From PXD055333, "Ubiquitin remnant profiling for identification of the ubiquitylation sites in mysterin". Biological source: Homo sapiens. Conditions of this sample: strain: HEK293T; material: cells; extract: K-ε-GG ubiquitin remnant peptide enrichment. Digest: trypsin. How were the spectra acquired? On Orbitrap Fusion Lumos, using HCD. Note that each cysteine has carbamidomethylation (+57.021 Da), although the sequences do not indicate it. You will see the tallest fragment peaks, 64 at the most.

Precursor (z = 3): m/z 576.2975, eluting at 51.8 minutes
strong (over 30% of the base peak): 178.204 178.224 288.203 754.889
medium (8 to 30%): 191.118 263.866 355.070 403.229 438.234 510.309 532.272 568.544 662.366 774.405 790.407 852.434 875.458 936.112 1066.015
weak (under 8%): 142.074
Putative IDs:
  FAGDKGYLTK[GG]EDLR - 99%
Calculated mass: 1725.8686 Da
Backbone bonds with an ion: 7 of 13
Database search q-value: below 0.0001
Explained peaks:
191.118 → a2+
288.203 → y2+
403.229 → y3+
438.234 → y6++
532.272 → y4+
754.889 → y12++
774.405 → y5+
790.407 → y13++
875.458 → y6+